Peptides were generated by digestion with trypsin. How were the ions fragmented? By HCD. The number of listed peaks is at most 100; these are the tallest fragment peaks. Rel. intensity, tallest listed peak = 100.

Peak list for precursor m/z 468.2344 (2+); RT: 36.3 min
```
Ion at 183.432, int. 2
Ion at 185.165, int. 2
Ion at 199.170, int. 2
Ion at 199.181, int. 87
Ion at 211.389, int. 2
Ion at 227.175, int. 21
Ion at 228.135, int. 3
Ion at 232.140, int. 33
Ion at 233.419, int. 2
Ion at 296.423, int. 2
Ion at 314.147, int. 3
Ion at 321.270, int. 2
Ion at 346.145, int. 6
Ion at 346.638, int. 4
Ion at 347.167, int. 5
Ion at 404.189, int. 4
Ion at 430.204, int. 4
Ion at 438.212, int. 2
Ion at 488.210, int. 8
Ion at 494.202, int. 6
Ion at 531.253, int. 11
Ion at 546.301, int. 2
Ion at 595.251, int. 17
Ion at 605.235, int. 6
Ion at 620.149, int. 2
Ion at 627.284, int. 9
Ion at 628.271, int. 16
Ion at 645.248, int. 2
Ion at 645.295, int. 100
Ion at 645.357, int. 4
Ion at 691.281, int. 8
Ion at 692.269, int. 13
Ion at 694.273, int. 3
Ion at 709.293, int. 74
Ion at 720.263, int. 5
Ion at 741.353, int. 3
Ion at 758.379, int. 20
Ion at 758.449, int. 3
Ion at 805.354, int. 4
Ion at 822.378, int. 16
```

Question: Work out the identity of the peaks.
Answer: y2 232.140; y3 347.167; y4 494.202; y5 595.251; y6 709.293; y7 822.378; b2 227.175; y4-CH4SO 430.204; y5-CH4SO 531.253; y6-CH4SO 645.295; y6-H2O 691.281; y6-NH3 692.269; y6-H2O²⁺ 346.145; y6-NH3²⁺ 346.638; y7-CH4SO 758.379; y7-NH3 805.354; a2 199.181; int(IN) 228.135

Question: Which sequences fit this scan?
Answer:
1) IINTM[+15.9949]DGR	0.99

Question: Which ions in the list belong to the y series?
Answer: y2, y3, y4, y5, y6 and y7.

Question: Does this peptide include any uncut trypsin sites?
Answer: Missed sites: 0.

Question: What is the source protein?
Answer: Ferritin (ftn, Q8KBP5), residues 143 to 150.